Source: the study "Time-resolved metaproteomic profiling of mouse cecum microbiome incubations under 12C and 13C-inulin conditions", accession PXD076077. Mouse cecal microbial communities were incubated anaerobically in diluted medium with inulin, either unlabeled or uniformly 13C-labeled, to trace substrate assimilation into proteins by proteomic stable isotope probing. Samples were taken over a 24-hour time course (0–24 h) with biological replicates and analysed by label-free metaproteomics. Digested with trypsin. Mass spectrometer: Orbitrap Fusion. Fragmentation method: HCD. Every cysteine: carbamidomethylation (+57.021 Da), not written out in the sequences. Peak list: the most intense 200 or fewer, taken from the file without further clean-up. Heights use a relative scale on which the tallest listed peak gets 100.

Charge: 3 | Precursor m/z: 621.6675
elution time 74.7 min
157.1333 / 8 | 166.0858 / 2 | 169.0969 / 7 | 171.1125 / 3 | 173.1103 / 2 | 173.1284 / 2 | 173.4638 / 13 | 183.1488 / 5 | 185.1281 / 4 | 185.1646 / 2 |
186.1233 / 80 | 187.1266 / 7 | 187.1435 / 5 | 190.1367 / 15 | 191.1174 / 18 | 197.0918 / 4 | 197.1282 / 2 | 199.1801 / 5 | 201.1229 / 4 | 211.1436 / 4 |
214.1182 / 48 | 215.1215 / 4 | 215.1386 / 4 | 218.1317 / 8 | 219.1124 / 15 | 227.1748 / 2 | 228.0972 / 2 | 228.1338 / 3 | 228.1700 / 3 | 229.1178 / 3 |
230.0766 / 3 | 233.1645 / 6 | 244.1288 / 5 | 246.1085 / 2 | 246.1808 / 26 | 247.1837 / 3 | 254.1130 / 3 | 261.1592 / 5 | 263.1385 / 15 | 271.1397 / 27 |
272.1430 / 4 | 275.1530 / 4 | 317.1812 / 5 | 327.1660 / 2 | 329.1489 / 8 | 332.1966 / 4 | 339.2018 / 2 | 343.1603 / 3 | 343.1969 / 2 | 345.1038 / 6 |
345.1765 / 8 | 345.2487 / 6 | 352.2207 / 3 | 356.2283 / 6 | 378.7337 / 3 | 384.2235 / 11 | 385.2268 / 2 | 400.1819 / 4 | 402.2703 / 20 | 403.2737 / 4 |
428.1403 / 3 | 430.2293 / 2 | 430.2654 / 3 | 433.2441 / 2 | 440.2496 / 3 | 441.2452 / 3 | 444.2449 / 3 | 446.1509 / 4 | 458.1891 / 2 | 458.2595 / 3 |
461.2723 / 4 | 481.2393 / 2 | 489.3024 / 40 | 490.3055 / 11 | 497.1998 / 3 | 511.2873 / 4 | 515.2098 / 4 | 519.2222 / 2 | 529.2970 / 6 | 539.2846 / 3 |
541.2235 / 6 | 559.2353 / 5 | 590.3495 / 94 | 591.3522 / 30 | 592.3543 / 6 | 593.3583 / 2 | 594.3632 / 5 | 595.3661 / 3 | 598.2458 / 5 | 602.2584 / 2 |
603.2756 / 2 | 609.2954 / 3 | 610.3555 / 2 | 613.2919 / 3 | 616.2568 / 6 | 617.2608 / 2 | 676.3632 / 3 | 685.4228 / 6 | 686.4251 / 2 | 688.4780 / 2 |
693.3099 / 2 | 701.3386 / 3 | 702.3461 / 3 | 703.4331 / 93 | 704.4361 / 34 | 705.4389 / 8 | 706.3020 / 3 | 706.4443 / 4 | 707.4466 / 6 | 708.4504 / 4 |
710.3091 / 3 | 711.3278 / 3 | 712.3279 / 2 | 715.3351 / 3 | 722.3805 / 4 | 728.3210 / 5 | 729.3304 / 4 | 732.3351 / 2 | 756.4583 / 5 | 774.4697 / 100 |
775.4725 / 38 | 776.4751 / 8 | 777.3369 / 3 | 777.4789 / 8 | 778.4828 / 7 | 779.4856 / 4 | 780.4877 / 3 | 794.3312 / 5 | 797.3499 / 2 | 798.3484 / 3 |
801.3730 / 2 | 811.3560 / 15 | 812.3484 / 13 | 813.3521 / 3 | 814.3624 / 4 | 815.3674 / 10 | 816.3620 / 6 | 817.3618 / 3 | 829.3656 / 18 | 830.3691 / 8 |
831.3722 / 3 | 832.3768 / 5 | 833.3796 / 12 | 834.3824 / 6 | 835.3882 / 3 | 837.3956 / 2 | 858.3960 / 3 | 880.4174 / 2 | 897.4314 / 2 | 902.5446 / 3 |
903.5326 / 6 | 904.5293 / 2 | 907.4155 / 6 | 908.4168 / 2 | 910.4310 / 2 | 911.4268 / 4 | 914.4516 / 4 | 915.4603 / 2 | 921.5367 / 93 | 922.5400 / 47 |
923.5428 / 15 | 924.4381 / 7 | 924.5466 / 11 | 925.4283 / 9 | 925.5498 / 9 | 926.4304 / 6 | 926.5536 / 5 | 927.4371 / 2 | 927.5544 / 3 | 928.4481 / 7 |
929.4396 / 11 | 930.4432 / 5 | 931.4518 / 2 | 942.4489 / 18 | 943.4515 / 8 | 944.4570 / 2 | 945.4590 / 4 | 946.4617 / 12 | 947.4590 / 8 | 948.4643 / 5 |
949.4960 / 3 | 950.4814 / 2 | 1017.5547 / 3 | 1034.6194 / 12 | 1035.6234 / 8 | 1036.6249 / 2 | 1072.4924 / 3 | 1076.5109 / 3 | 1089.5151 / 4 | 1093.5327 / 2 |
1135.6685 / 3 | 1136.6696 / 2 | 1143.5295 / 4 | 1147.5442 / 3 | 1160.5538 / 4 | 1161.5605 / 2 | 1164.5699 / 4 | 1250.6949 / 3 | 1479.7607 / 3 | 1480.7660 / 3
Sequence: NVGIGGDDTLFALTSGVVK
Assignment confidence: 99%
PTMs: none | Elemental formula: C82H135N21O28 | Theoretical neutral mass: 1861.9785 Da | Intensity explained: 73% | Precursor neutral mass: 1861.981 Da
Matched peaks: 246.1808: y2; 345.2487: y3; 173.1284: y3^2; 402.2703: y4; 489.3024: y5; 590.3495: y6; 703.4331: y7; 352.2207: y7^2; 774.4697: y8; 921.5367: y9; 461.2723: y9^2; 1034.6194: y10; 1135.6685: y11; 1250.6949: y12; 1479.7607: y15; 214.1182: b2; 271.1397: b3; 384.2235: b4; 441.2452: b5; 613.2919: b7; 728.3210: b8; 829.3656: b9; 942.4489: b10; 1089.5151: b11; 1160.5538: b12; 228.1700: y2-H2O; 685.4228: y7-H2O; 756.4583: y8-H2O; 378.7337: y8-H2O^2; 903.5326: y9-H2O; 197.0918: b2-NH3; 254.1130: b3-NH3; 481.2393: b6-NH3; 710.3091: b8-H2O; 811.3560: b9-H2O; 924.4381: b10-H2O; 925.4283: b10-NH3; 1072.4924: b11-NH3; 1143.5295: b12-NH3; 186.1233: a2; 356.2283: a4; 801.3730: a9; 914.4516: a10; 157.1333: int(AL-CO); 171.1125: int(GI); 185.1281: int(AL); 187.1435: int(TL-CO); 191.1174: int(FA-CO); 197.1282: int(TL-H2O); 215.1386: int(TL); 219.1124: int(FA); 228.0972: int(TSG-H2O); 228.1338: int(GIG); 230.0766: int(GGD); 233.1645: int(LF-CO); 244.1288: int(SGV); 246.1085: int(TSG); 261.1592: int(LF); 332.1966: int(LFA); 343.1603: int(IGGD); 343.1969: int(SGVV); 345.1038: int(GGDD); 345.1765: int(TSGV); 433.2441: int(TLFA); 187.1266: a2 13C; 215.1215: b2 13C; 247.1837: y2 13C; 272.1430: b3 13C; 385.2268: b4 13C; 403.2737: y4 13C; 490.3055: y5 13C; 591.3522: y6 13C; 592.3543: y6 13C2; 593.3583: y6 13C3; 686.4251: y7-H2O 13C; 704.4361: y7 13C; 705.4389: y7 13C2; 706.4443: y7 13C3; 729.3304: b8 13C; 775.4725: y8 13C; 776.4751: y8 13C2; 830.3691: b9 13C; 831.3722: b9 13C2; 904.5293: y9-H2O 13C; 915.4603: a10 13C; 922.5400: y9 13C; 923.5428: y9 13C2; 924.5466: y9 13C3; 926.4304: b10-NH3 13C; 927.4371: b10-NH3 13C2; 943.4515: b10 13C; 944.4570: b10 13C2; 1035.6234: y10 13C; 1036.6249: y10 13C2; 1136.6696: y11 13C; 1161.5605: b12 13C; 1480.7660: y15 13C